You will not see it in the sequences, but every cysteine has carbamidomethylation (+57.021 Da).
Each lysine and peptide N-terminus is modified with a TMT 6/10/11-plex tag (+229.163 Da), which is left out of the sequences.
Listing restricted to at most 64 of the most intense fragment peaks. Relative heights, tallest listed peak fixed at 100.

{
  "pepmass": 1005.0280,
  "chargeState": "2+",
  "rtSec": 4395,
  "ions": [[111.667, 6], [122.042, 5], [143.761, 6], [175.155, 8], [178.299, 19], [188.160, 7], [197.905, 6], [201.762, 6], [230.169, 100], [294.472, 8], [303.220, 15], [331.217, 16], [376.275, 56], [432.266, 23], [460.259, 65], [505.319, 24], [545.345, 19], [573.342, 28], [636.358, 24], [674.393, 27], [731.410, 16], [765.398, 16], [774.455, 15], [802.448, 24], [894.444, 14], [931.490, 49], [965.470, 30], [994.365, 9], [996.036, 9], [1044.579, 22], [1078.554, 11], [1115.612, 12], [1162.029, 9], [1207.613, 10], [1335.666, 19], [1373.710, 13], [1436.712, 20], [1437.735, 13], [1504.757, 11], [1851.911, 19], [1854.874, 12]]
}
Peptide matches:
1. TEITGAEIAEEMEK, 99%
Modifications: only the fixed ones; Formula: C80[13C]8H147N17[15N]2O31S; Calculated mass: 2008.0440 Da; Mass error: -1.3 ppm
Labelled peaks: y(1) at 376.275 | y(2) at 505.319 | y(3) at 636.358 | y(4) at 765.398 | y(5) at 894.444 | y(6) at 965.470 | y(7) at 1078.554 | y(8) at 1207.613 | y(10) at 1335.666 | y(11) at 1436.712 | b(1) at 331.217 | b(2) at 460.259 | b(3) at 573.342 | b(4) at 674.393 | b(5) at 731.410 | b(6) at 802.448 | b(7) at 931.490 | b(8) at 1044.579 | b(9) at 1115.612 | b(11) at 1373.710 | b(12) at 1504.757 | a(1) at 303.220 | a(2) at 432.266 | a(3) at 545.345 | a(6) at 774.455 | precursor-H2O 2+ at 996.036 | intact tag at 230.169

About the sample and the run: The study's record names Homo sapiens and Mus musculus. Sample conditions: method: TMT isobaric labelling, high pH reversed-phase fractionation, nanoLC-MS/MS DDA; fraction: fraction 7. Peptides were generated by digestion with trypsin. MS/MS fragmentation: HCD.